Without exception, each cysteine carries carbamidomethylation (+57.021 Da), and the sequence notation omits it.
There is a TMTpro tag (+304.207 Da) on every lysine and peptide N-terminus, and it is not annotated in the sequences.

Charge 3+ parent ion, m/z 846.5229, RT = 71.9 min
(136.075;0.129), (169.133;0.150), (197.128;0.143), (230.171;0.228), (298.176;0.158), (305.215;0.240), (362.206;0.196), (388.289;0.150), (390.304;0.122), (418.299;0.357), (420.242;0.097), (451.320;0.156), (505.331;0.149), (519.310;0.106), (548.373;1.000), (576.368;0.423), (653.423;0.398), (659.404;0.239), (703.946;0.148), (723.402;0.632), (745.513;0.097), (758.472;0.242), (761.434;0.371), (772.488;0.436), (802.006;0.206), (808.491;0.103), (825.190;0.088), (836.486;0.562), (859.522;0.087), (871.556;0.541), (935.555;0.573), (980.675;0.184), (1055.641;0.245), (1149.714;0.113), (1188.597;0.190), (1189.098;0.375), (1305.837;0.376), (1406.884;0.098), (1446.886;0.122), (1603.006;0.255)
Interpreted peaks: 169.133 (internal VP-28), 197.128 (internal VP), 298.176 (internal PVT), 305.215 (intact tag), 390.304 (a1), 418.299 (b1), 451.320 (y1), 505.331 (b2), 548.373 (y2), 576.368 (b3), 653.423 (y6^2), 659.404 (b4-64), 703.946 (y7^2), 723.402 (b4), 758.472 (internal PEVK), 772.488 (b5-64), 802.006 (y9^2), 808.491 (a5), 825.190 (p-64^3), 836.486 (b5), 871.556 (b6-64), 935.555 (b6), 980.675 (y3), 1305.837 (y6), 1406.884 (y7), 1603.006 (y9)
Candidates:
#1 LSAM[Oxidation]LVPVTPEVKPK (99%)
PTMs: oxidation on M4; Precursor mass error: -0.6 ppm; Explained intensity: 76%; Backbone bonds with an ion: 11 of 14; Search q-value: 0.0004; Species: Homo sapiens; Measured neutral mass: 2536.547 Da

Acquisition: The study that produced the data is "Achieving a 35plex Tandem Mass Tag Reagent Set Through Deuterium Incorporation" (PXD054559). Sample species: Homo sapiens. Conditions of this sample: material: cells. Proteins were subjected to digestion with trypsin. Fragmentation technique: HCD.